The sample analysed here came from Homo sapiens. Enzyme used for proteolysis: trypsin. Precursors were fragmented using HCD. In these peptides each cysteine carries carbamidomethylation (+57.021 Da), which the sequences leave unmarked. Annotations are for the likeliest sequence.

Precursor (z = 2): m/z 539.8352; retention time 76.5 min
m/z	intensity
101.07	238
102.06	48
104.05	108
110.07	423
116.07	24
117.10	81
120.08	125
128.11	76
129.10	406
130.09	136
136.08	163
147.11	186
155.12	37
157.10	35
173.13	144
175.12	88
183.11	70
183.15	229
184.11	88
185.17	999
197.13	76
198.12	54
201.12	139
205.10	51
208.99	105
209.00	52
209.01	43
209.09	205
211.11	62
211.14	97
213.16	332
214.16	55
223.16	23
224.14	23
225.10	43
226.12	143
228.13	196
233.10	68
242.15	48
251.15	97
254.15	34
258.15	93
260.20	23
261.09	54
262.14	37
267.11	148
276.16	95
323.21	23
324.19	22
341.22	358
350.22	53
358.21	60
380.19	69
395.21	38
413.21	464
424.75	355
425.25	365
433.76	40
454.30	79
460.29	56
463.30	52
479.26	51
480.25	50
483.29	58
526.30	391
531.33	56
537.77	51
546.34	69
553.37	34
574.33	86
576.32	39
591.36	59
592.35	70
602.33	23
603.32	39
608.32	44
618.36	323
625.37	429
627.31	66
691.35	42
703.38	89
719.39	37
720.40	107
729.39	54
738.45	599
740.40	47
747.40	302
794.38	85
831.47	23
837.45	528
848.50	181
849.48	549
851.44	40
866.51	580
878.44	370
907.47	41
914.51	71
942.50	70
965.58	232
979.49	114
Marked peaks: 101.07 is imm. Q, 102.06 is imm. E, 110.07 is imm. H, 129.10 is y_1-H2O, 130.09 is y_1-NH3, 147.11 is y_1, 185.17 is a_2, 213.16 is b_2, 214.16 is int. QL-CO, 223.16 is int. LH-CO, 228.13 is int. VQ, 242.15 is int. QL, 251.15 is int. LH, 258.15 is y_2-H2O, 267.11 is int. HE, 276.16 is y_2, 323.21 is b_3-H2O, 324.19 is b_3-NH3, 341.22 is b_3, 350.22 is int. VLH, 380.19 is int. LHE, 395.21 is y_3-H2O, 413.21 is y_3, 424.75 is y_7-H2O²⁺, 425.25 is y_7-NH3²⁺, 433.76 is y_7²⁺, 454.30 is b_4, 463.30 is int. LVLH, 479.26 is int. VLHE, 483.29 is y_8²⁺, 526.30 is y_4, 531.33 is parent-NH3²⁺, 553.37 is b_5, 625.37 is y_5, 738.45 is y_6, 848.50 is y_7-H2O, 849.48 is y_7-NH3, 866.51 is y_7, 965.58 is y_8
Proposed peptide: IVQLVLHEK (prob. 99%)
Modified residues: none; Calculated monoisotopic mass: 1077.6546 Da; Precursor mass error: +1.1 ppm; Matched intensity: 60%; Cleavages seen: 8 of 8; Stretches of unproven order: none